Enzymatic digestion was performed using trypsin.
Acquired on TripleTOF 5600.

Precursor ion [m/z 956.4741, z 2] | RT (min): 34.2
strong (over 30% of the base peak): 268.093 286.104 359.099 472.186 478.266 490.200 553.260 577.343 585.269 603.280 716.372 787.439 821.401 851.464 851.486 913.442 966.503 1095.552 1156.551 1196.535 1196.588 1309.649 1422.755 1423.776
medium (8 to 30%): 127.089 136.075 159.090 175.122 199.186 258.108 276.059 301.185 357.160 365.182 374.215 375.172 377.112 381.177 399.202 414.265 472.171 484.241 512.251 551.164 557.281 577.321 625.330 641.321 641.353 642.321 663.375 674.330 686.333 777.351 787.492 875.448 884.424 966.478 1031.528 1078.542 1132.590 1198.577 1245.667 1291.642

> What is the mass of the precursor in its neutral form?
1910.934 Da, calculated as (m/z − 1.00728) × 2.

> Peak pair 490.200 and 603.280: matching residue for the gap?
Delta = 113.080; match: leucine or isoleucine (L/I) (residue mass 113.084).

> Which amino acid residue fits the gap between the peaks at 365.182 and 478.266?
Peak-to-peak difference 113.084; matches leucine or isoleucine (L/I), residue mass 113.084.

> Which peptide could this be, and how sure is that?
DC[+57.0215]TILLTEDPIYLM[+15.9949]AK (99%)

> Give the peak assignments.
359.099	b3-H2O
1309.649	y11
1196.588	y10
472.186	b4-H2O
966.503	y8
851.464	y7
490.200	b4
1422.755	y12
603.280	b5
1095.552	y9
478.266	y4
585.269	b5-H2O
716.372	b6
1245.667	y11-CH4SO
365.182	y3
377.112	b3
1132.590	y10-CH4SO
1291.642	y11-H2O
357.160	internal C[+57.0215]TI-H2O
375.172	internal C[+57.0215]TI
641.321	y5
136.075	imm Y
301.185	y3-CH4SO

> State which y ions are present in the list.
y3, y4, y5, y7, y8, y9, y10, y11 and y12.

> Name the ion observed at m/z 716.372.
Assignment for m/z 716.372: b6, i.e. the first 6 residues (DCTILL), charge 1+.

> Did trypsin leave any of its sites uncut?
No missed cleavages.